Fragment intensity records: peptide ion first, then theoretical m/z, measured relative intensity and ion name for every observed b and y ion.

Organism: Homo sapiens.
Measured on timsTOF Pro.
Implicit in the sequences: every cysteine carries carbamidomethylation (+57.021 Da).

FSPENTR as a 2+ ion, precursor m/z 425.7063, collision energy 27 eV
235.1077 11 b(2)
390.2096 27 y(3)
519.2521 46 y(4)
616.3049 100 y(5)
703.3369 35 y(6)

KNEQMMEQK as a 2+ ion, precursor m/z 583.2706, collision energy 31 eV
243.1452 61 b(2)
404.2140 100 y(3)
500.2463 91 b(4)
535.2545 56 y(4)
631.2868 66 b(5)
762.3273 55 b(6)
891.3699 91 b(7)
1019.4285 36 b(8)
1037.4391 48 y(8)

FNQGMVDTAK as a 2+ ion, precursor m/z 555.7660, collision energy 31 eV
218.1499 40 y(2)
319.1976 67 y(3)
434.2245 99 y(4)
533.2930 52 y(5)
664.3334 37 y(6)
721.3549 100 y(7)
849.4135 77 y(8)

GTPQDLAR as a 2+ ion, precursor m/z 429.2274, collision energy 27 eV
359.2401 11 y(3)
474.2671 34 y(4)
602.3256 100 y(5)
683.3359 18 b(7)
699.3784 69 y(6)

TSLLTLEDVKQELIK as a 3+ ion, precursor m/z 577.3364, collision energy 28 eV
302.1711 53 b(3)
373.2809 32 y(3)
551.3112 43 y(9)(2+)
630.3821 11 y(5)
658.3770 55 y(11)(2+)
714.9191 100 y(12)(2+)
758.4771 20 y(6)
771.4611 47 y(13)(2+)
814.9771 31 y(14)(2+)
857.5455 36 y(7)
972.5724 36 y(8)
1101.6150 28 y(9)
1315.7467 24 y(11)

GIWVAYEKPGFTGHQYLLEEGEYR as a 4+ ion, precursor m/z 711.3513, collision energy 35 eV
357.1921 47 b(3)
524.2463 54 y(4)
653.2889 40 y(5)
718.8439 62 y(11)(2+)
782.3315 100 y(6)
895.4156 28 y(7)
948.4498 65 y(16)(2+)
974.4912 26 b(17)(2+)
1008.4996 27 y(8)
1077.0186 49 y(18)(2+)
1158.5502 43 y(19)(2+)
1171.5630 80 y(9)
1194.0687 32 y(20)(2+)
1299.6216 18 y(10)